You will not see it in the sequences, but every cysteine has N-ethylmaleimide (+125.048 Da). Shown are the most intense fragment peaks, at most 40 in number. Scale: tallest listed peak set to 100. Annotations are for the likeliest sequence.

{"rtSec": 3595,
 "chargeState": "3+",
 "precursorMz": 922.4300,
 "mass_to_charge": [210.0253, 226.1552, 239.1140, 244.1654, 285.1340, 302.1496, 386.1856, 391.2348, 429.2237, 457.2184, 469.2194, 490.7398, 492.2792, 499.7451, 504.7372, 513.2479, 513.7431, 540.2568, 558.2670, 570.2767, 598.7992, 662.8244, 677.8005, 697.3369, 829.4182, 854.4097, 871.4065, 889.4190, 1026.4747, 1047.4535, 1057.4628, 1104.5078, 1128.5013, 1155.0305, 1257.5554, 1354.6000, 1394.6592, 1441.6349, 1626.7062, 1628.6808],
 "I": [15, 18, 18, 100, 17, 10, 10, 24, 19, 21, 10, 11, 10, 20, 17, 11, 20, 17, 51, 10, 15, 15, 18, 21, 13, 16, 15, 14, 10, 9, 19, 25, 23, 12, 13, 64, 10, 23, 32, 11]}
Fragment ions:
mz,ion
244.1654,y_2 +PK
391.2348,y_3 +F
492.2792,y_4 +T
829.4182,y_7 +SSY
1057.4628,y_8 +C
1128.5013,y_9 +A
1257.5554,y_10 +E
1354.6000,y_11 +P
677.8005,y_11(2+)
1441.6349,y_12 +S
1626.7062,y_14 +GQ
1104.5078,y_19(2+)
1155.0305,y_20(2+) +T
457.2184,b_4
558.2670,b_5 +T
889.4190,b_8 +PFS
1026.4747,b_9 +H
513.7431,b_9(2+)
570.2767,b_10(2+) +L
598.7992,b_11(2+) +G
662.8244,b_12(2+) +Q
226.1552,y_2-H2O
302.1496,b_3-H2O
540.2568,b_5-H2O
871.4065,b_8-H2O
504.7372,b_9-H2O(2+)
1394.6592,b_13-NH3
697.3369,b_13-H2O(2+)
1047.4535,b_19-NH3(2+)
429.2237,a_4
239.1140,int HT
285.1340,int FH
469.2194,int PFSH
Top candidate: ATFHTPFSHLGQSPEACSSYTFPK, probability 99%
Chemical formula: C126H177N31O38S | Intensity explained: 88% | Bond coverage: 15 of 23 | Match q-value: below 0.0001 | Protein match: Enoyl-CoA delta isomerase 2 (Eci2, Q5XIC0) | Location: 263-286

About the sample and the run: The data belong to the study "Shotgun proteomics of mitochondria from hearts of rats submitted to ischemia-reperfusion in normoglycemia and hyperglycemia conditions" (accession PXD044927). Biological source: Rattus norvegicus. Recorded for this sample: material: cardiac mitochondria; treatment: ex vivo ischemia-reperfusion; medium: hyperglycemic Krebs-Henseleit buffer. The protease here was trypsin. MS/MS acquired on Q Exactive HF.